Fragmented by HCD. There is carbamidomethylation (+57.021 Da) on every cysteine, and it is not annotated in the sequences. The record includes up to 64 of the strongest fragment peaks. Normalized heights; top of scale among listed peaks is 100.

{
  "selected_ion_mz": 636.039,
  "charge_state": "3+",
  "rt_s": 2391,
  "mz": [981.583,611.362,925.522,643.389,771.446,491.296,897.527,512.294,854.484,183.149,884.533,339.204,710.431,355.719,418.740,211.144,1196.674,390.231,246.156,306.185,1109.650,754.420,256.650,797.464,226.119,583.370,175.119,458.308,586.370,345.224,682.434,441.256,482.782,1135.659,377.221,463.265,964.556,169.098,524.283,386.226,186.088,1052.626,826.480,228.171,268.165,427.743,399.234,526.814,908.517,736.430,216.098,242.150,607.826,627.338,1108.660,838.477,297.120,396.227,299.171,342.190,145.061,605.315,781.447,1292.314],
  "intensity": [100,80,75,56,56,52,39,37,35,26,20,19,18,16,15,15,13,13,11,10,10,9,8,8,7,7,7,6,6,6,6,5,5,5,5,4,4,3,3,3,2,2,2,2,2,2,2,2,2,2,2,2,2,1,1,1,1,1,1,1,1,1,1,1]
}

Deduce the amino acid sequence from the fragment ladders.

Charge 3+ and m/z 636.039 put the neutral mass of the precursor at 1905.095 Da.

y series read C-terminus first; origin at water plus a proton (19.018):
y1 175.119: +156.101 = R
y2 246.156: +71.037 = A
y3 345.224: +99.068 = V
y4 458.308: +113.084 = L/I
y5 586.370: +128.062 = Q
y6 643.389: +57.019 = G
y7 771.446: +128.057 = Q
y8 884.533: +113.087 = L/I
y9 981.583: +97.050 = P
y10 1052.626: +71.043 = A
y11 1109.650: +57.024 = G
y12 1196.674: +87.024 = S
Going from the last y ion to the whole peptide (MH+): 709.43 = a gap that this step does not resolve

b series, read from the N-terminus, starting from a proton (1.007):
b(n) 342.190: +341.183 = a gap that this step does not resolve
b(n) 441.256: +99.066 = V
b(n) 512.294: +71.038 = A
b(n) 611.362: +99.068 = V
b(n) 710.431: +99.069 = V
b(n) 797.464: +87.033 = S
b(n) 854.484: +57.020 = G
b(n) 925.522: +71.038 = A
b(n) 1135.659: +210.137 = tentatively L/I + P, order unknown

The steps fix <gap 341.183>VAVVSGAPLQGQLVAR, where a mass stands for residues that they leave open. I and L are not distinguished.

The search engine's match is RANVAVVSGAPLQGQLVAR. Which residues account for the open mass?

341.183 Da is RAN, whose residues add up to 341.181.
Calculated mass 1905.091 Da; observed 1905.095 Da.

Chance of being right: 99%
Interpreted peaks: internal-SG = 145.06 | internal-AP = 169.10 | y1 = 175.12 | internal-PL-CO = 183.15 | internal-AN = 186.09 | internal-PL = 211.14 | internal-SGA = 216.10 | internal-GAP = 226.12 | internal-LQ = 242.15 | y2 = 246.16 | b5 2+ = 256.65 | internal-LQG = 299.17 | b6 2+ = 306.19 | internal-PLQ = 339.20 | b3 = 342.19 | y3 = 345.22 | b7 2+ = 355.72 | y7 2+ = 386.23 | b8-H2O 2+ = 390.23 | internal-PLQG = 396.23 | b8 2+ = 399.23 | b9-H2O 2+ = 418.74 | b9 2+ = 427.74 | b4 = 441.26 | y4 = 458.31 | b10 2+ = 463.27 | y9-NH3 2+ = 482.78 | y9 2+ = 491.30 | b5 = 512.29 | internal-PLQGQ = 524.28 | y10 2+ = 526.81 | a6 = 583.37 | y5 = 586.37 | b6 = 611.36 | y6 = 643.39 | a7 = 682.43 | b7 = 710.43 | y7-NH3 = 754.42 | y7 = 771.45 | b16 2+ = 781.45 | b8 = 797.46 | b9 = 854.48 | y8 = 884.53 | a10 = 897.53 | b10 = 925.52 | y9-NH3 = 964.56 | y9 = 981.58 | y10 = 1052.63 | y11 = 1109.65 | b12 = 1135.66 | y12 = 1196.67